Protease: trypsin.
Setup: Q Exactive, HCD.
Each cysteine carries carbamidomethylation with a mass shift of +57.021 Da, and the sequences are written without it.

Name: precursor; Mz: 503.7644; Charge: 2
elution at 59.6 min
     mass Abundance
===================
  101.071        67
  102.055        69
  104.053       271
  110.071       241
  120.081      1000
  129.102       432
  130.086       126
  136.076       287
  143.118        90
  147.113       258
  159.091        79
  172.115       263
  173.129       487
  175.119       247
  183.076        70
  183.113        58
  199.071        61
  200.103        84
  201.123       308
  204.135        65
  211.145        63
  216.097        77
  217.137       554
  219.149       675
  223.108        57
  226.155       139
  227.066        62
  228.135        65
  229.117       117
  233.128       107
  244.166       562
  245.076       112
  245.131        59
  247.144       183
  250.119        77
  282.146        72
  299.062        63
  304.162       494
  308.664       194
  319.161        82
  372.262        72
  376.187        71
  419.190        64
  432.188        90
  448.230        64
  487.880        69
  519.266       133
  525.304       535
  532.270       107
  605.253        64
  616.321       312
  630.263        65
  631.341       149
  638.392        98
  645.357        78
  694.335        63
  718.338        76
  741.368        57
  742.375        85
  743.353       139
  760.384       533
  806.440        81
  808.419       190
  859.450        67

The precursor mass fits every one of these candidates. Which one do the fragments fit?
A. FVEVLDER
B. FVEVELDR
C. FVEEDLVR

A

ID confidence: 99%
Fragment matches: imm(F) at 120.081, a2 at 219.149, y6 at 760.384, y2 at 304.162, y1 at 175.119, b2 at 247.144, y5 at 631.341, y6-NH3 at 743.353, y4 at 532.270, y6-H2O at 742.375, b3 at 376.187, imm(E) at 102.055, y7 at 859.450, y3 at 419.190